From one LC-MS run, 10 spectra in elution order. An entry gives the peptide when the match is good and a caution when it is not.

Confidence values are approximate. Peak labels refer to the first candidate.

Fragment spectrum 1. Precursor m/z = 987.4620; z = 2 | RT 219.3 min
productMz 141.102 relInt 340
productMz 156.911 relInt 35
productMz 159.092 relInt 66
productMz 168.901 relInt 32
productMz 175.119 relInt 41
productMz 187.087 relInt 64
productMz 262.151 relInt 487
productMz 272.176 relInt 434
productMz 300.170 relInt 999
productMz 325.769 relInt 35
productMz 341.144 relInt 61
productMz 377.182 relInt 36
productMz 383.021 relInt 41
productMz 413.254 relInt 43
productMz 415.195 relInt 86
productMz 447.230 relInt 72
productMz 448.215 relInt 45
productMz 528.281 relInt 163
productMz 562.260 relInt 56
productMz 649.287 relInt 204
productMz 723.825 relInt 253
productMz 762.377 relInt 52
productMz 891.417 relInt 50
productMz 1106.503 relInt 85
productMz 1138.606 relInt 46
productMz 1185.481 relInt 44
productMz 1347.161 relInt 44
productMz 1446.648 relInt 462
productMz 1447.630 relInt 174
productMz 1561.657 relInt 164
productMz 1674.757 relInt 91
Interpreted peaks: y(1) +R (175.12); y(2) +S (262.15); y(3) +N(deam) (377.18); y(4) +A (448.22); y(5) +N (562.26); y(6) +S (649.29); y(7) +I (762.38); y(8) +E (891.42); y(10) +TN (1106.50); y(13) +PNE (1446.65); y(13)++ (723.83); y(14) +D (1561.66); y(15) +L (1674.76); b(2) +IW (300.17); b(3) +L (413.25); b(4) +D (528.28); a(2) (272.18); internal PNE (341.14); internal WLD (415.20); imm W (159.09)
Peptide candidates:
1. IWLDPNETNEISNAN(deam)SR, probability 0.95
Chemical formula: C83H128N24O32
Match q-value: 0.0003
Stretches of unproven order: I1-W2, P5-E7, T8-N9

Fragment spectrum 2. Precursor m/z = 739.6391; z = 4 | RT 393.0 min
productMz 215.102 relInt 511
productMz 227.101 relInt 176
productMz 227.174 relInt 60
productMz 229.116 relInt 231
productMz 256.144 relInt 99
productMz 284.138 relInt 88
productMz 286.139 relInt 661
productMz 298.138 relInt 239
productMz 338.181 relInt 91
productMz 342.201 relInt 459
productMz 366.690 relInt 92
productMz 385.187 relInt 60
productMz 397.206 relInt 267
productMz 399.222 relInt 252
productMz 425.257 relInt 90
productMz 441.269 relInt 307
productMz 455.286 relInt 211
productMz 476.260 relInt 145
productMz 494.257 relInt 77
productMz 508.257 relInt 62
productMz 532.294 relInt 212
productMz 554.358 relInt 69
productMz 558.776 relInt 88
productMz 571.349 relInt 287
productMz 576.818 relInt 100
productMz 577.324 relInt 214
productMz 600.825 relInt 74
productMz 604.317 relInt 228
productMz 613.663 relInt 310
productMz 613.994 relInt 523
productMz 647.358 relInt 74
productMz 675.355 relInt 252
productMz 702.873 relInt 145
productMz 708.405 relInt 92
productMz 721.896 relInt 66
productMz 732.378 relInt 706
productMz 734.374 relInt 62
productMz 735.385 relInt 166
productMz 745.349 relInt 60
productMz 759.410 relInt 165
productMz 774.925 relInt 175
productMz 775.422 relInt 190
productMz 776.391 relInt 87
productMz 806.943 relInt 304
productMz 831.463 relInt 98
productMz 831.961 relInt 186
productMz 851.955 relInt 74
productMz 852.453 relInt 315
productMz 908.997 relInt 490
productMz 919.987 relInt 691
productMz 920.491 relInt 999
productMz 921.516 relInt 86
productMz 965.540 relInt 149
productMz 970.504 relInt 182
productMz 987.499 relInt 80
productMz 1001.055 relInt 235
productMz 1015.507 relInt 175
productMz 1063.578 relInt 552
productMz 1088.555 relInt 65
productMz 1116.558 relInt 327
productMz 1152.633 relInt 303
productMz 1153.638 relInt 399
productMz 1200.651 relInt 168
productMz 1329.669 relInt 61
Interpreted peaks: y(3) +LHR (425.26); y(9) (1063.58); y(9)++ (532.29); y(10) +H (1200.65); y(10)++ (600.83); y(11) +E (1329.67); y(12)++ +I (721.90); y(14)++ +AV (806.94); y(16)++ +PE (919.99); y(16)+++ (613.66); y(17)++ +T (970.50); y(17)+++ (647.36); b(4) (476.26); b(5) +Q (604.32); b(6) +A (675.36); b(6)++ (338.18); b(7) +G (732.38); b(7)++ (366.69); b(9) +PW (1015.51); b(9)++ (508.26); b(10) +T (1116.56); b(10)++ (558.78); a(10) (1088.56); internal PEA (298.14); internal VIE (342.20); internal PWT (385.19); internal PEAV (397.21); internal VLEL (455.29); y(16)+++ isotope (613.99); y(16)++ isotope (920.49)
Peptide candidates:
1. RGYVQAGPWTPEAVIEHPEAVLELHR as its M+1 isotope, probability 0.90
Chemical formula: C134H204N38O38
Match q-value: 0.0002
Stretches of unproven order: R1-V4, P8-W9, P11-E12, A13-V14, P18-E23, L24-R26

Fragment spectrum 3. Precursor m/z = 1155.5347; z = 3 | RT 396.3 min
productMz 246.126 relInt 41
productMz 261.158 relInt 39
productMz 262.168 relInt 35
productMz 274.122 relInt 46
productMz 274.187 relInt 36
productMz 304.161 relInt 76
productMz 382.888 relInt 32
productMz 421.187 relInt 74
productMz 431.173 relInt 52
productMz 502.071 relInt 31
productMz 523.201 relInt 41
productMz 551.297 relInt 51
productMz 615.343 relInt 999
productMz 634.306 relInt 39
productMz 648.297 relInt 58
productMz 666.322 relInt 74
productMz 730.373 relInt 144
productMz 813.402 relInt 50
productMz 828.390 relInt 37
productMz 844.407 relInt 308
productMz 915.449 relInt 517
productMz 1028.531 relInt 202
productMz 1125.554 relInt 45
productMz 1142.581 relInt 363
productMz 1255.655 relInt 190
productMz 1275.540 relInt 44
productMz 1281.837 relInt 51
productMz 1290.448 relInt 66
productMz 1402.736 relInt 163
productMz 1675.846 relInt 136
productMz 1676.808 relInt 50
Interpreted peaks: y(2) +ER (304.16); y(5) +PTI (615.34); y(6) +D (730.37); y(7) +N (844.41); y(8) +A (915.45); y(9) +L (1028.53); y(10) +N (1142.58); y(11) +L (1255.66); y(12) +F (1402.74); y(14) +C(cam)L (1675.85); b(4) (551.30); b(5) +D (666.32); b(6) +F (813.40); y(10)-NH3 (1125.55); internal C(cam)L-CO (246.13); internal LF (261.16); internal C(cam)L (274.12); internal C(cam)LF (421.19)
Peptide candidates:
1. FFKQDFEENGSMDNVC(cam)LFLNLANDPTIER as its M+1 isotope, probability 0.60
2. FFKQDFEEN(deam)GSMDNVC(cam)LFLNLANDPTIER, probability 0.25

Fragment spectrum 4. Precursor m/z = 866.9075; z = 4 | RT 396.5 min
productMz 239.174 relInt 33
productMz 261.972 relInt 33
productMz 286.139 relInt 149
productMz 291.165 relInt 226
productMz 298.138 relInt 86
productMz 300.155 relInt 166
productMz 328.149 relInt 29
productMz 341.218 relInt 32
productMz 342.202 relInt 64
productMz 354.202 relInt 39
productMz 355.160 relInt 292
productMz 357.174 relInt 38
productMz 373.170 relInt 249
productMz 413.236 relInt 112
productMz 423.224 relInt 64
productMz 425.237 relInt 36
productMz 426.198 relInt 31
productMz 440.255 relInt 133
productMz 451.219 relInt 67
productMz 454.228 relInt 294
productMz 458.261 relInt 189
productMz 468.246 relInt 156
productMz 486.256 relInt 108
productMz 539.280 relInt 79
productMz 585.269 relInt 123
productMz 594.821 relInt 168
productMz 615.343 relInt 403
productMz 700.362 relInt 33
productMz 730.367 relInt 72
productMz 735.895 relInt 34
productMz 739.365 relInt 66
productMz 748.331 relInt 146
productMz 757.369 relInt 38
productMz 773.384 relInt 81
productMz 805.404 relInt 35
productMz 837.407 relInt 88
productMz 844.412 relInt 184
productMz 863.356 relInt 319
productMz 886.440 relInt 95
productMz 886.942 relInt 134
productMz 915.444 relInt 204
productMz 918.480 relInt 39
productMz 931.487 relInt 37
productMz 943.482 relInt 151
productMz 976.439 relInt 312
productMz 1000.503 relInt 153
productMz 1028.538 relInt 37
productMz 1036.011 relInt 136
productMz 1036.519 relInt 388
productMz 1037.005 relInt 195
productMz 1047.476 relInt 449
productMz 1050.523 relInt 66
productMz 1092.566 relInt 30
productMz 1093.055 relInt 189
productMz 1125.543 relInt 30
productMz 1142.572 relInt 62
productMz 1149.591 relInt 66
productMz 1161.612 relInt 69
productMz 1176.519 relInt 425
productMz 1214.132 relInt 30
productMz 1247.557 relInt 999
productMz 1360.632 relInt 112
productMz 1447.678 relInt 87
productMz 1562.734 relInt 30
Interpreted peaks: y(5) (615.34); y(6) +D (730.37); y(7) +N (844.41); y(8) +A (915.44); y(9) +L (1028.54); y(10) +N (1142.57); y(6)-NH3++ (357.17); y(10)-NH3 (1125.54)
Peptide candidates:
1. FFKQDFEENGSMDNVC(cam)LFLNLANDPTIER as its M+1 isotope, probability 0.50
2. FFKQDFEEN(deam)GSMDNVC(cam)LFLNLANDPTIER, probability 0.05

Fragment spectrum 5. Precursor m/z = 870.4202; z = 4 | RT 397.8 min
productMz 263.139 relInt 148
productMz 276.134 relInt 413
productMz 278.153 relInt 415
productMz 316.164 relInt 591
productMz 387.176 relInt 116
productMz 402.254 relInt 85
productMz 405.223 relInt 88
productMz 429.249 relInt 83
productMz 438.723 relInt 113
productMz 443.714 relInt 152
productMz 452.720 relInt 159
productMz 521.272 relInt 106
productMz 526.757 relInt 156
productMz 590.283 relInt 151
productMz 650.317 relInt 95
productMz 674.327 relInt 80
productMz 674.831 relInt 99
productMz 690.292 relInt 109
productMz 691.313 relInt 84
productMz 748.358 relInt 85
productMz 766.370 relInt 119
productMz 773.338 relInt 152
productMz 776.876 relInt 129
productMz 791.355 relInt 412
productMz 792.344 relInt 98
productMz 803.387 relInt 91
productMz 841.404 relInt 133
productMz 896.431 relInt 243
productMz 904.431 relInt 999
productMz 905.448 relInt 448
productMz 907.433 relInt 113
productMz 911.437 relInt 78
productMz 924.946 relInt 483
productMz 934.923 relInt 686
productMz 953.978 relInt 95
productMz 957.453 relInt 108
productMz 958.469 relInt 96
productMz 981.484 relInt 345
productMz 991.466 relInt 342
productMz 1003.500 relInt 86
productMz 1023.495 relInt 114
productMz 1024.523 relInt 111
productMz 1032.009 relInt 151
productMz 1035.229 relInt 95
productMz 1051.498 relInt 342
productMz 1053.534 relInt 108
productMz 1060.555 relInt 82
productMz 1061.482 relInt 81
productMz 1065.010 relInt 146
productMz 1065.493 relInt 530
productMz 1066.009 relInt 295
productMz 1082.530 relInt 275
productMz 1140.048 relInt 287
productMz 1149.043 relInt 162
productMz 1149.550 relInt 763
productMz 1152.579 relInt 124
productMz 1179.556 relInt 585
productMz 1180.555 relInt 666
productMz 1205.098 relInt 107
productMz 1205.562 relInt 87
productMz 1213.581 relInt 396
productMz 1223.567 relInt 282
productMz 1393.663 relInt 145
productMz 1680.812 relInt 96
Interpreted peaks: y(2) +MK (278.15); y(8) (957.45); y(10) +HE (1223.57); y(12) +GI (1393.66); y(17)++ (934.92); y(18)++ +I (991.47); y(19)++ +F (1065.01); y(21)++ +PA (1149.04); y(21)+++ (766.37); b(5) (690.29); b(6) +T (791.36); b(7) +L (904.43); b(7)++ (452.72); b(8) +F (1051.50); b(9) +Q (1179.56); b(9)++ (590.28); b(11)++ +PA (674.33); y(10)-H2O (1205.56); y(21)-H2O++ (1140.05); b(6)-H2O (773.34); b(6)-H2O++ (387.18); b(7)-H2O++ (443.71); b(19)-H2O++ (1061.48); internal FQ (276.13); internal PAF (316.16); internal PAFI (429.25); b(11)++ isotope (674.83); y(21)++ isotope (1149.55); b(9) isotope (1180.56)
Peptide candidates:
1. FRC(cam)PETLFQPAFIGMESAGIHETTYNSIMK as its M+3 isotope, probability 0.90
Chemical formula: C155H235N39O46S3
Stretches of unproven order: F1-E5, P10-A11, G14-A18, G19-I20, H21-E22, T23-I28, M29-K30

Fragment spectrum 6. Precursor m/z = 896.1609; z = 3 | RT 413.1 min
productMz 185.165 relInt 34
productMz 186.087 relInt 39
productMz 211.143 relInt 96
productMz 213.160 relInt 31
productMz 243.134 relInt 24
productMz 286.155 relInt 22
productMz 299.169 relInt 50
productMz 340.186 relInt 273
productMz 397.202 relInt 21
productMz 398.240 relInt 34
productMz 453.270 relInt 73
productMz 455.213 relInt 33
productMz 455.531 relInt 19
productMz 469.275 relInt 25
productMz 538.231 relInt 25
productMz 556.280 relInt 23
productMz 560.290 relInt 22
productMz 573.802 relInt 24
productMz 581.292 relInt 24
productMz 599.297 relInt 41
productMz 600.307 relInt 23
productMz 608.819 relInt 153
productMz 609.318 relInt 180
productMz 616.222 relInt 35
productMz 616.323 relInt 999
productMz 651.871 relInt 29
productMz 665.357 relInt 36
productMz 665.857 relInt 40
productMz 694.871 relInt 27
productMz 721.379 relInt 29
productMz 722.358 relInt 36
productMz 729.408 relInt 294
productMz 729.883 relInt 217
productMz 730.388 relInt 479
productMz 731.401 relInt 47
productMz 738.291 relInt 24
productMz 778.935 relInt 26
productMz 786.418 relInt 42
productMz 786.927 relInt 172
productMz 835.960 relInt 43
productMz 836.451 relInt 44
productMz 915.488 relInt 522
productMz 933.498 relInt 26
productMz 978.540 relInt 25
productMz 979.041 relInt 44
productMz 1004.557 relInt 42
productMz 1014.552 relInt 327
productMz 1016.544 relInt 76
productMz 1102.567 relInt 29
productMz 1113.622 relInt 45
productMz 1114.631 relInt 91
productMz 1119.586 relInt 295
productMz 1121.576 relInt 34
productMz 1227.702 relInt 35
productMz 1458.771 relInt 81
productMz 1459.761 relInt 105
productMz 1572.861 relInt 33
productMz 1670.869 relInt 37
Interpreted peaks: y(5) (616.32); y(6) +L (729.41); y(7) +W (915.49); y(8) +V (1014.55); y(9) +V (1113.62); y(17)++ (1016.54); b(2) +AN (186.09); b(3) +L (299.17); b(4) +V (398.24); b(5) +A (469.28); b(10) (1004.56); b(11) +D (1119.59); b(11)++ (560.29); b(12)++ +P (608.82); b(13)++ +I (665.36); b(14) +E (1458.77); b(14)++ (729.88); b(15)++ +L (786.42); b(16)++ +V (835.96); b(18)++ +VW (978.54); y(5)-NH3 (599.30); b(11)-NH3 (1102.57); b(12)-NH3++ (600.31); b(14)-NH3++ (721.38); internal LV-CO (185.17); internal PI (211.14); internal LV (213.16); internal IE (243.13); internal VW (286.16); internal PIE (340.19); internal PIEL (453.27); internal DPIE (455.21); b(12)++ isotope (609.32); b(13)++ isotope (665.86); b(14)++ isotope (730.39); b(18)++ isotope (979.04); y(9) isotope (1114.63)
Peptide candidates:
1. ANLVAIAHDVDPIELVVWLPALC(cam)R as its M+2 isotope, probability 0.99
Chemical formula: C123H198N32O33S
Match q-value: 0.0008
Stretches of unproven order: A1-N2, I6-A7, H8-V10, P20-R24

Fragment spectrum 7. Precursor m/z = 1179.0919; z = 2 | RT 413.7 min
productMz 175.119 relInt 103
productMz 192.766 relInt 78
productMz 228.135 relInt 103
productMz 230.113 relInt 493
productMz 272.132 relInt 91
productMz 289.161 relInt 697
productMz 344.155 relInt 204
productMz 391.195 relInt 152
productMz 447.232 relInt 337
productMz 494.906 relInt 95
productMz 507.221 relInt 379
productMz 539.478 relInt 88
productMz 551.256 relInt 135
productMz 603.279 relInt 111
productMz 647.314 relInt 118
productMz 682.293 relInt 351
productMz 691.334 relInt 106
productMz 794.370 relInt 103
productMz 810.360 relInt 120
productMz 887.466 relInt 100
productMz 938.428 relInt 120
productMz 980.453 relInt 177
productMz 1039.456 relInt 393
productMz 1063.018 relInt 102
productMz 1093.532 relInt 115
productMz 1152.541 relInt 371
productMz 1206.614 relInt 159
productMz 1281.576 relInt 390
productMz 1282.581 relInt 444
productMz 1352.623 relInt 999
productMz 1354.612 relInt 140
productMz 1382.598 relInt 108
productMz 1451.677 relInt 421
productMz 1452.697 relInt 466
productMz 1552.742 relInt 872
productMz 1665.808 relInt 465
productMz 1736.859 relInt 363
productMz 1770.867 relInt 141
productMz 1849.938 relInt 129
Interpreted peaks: y(1) +R (175.12); y(2) +N (289.16); y(4) +FD (551.26); y(5) +M (682.29); y(6) +Q (810.36); y(7) +Q (938.43); y(8) +T (1039.46); y(9) +L (1152.54); y(10) +E (1281.58); y(11) +A (1352.62); y(12) +V (1451.68); y(13) +T (1552.74); y(14) +L (1665.81); y(15) +A (1736.86); y(16) +L (1849.94); b(2) +TQ (230.11); b(3) +N (344.16); b(4) +Y (507.22); b(6) +LA (691.33); y(2)-NH3 (272.13); b(5)-NH3 (603.28); b(8)-H2O (887.47); internal NYL (391.20); y(10) isotope (1282.58)
Peptide candidates:
1. TQNYLALTVAELTQQMFDNR as its M+1 isotope, probability 0.90
Chemical formula: C102H162N28O34S
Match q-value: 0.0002
Stretches of unproven order: T1-Q2, F17-D18

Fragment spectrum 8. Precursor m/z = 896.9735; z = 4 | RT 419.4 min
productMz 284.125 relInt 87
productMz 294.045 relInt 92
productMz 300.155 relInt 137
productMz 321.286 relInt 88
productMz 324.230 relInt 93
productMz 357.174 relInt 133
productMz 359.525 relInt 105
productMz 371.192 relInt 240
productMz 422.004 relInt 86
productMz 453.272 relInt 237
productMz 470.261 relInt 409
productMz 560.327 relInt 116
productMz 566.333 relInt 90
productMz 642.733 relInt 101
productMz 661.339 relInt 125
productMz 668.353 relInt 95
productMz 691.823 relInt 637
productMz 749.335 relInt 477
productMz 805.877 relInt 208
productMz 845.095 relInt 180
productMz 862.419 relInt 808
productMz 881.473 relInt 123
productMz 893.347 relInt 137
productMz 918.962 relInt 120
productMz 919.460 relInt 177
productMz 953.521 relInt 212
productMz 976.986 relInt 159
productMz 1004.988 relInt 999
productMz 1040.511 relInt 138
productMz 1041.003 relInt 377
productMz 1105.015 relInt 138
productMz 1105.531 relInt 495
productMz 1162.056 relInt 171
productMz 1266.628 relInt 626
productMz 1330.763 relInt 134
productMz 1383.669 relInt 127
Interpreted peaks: y(4) (560.33); y(12)++ (691.82); y(13)++ +D (749.34); y(14)++ +I (805.88); y(15)++ +I (862.42); y(16)++ +I (918.96); y(18)++ +GD (1004.99); y(19)++ +A (1040.51); y(20)++ +E (1105.02); y(23)++ +PLL (1266.63); b(4) (357.17); b(5) +L (470.26); b(9) (953.52); internal DAL (300.16); internal PLL (324.23); internal IEQ (371.19); internal PLLE (453.27); y(16)++ isotope (919.46); y(19)++ isotope (1041.00)
Peptide candidates:
1. AVDALIEQLVPLLEAGDIIIDGGNSQYTDTQRR as its M+1 isotope, probability 0.90
Chemical formula: C155H255N43O54
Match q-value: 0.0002
Stretches of unproven order: A1-A4, I6-L9, P11-L13, G16-D17, G22-D29, T30-R33

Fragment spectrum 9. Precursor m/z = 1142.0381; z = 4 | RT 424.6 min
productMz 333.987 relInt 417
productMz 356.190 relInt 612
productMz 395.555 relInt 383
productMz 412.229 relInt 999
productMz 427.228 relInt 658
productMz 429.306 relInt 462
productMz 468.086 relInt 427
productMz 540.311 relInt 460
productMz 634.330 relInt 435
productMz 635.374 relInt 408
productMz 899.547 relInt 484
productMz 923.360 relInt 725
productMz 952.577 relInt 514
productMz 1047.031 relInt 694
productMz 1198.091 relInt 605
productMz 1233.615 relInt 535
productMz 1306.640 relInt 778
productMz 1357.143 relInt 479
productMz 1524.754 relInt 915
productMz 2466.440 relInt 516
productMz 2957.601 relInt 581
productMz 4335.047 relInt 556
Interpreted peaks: y(3) +HQK (412.23); y(14) (1524.75); y(19)++ (1047.03); y(24)++ (1306.64); b(8) (923.36)
Peptide candidates:
1. GETDDEYIWC(cam)IEQTLVFAN(deam)GEPLNMILDDGGDLTNLVHQK as its M+1 isotope, probability 0.55

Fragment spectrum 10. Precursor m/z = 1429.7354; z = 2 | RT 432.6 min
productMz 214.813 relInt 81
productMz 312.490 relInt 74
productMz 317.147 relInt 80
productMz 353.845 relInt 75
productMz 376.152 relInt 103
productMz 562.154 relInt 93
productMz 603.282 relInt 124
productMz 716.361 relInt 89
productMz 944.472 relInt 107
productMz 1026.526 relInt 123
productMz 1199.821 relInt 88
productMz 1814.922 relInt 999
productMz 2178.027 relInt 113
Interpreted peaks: y(16) (1814.92); b(5) (603.28); b(6) +I (716.36); b(8) +DL (944.47); b(9)-NH3 (1026.53); internal LM(ox)D (376.15)
Peptide candidates:
1. NLM(ox)DLIDLVPSLC(cam)EDLLSSIDQPLK as its M+1 isotope, probability 0.60

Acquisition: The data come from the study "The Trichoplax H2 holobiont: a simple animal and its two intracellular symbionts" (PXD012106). Taxonomy: Trichoplax sp. H2. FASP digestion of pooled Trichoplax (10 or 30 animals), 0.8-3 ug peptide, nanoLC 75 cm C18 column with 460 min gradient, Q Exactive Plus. Experimental condition: material: whole animals. The digestion used trypsin. Frag. method: HCD.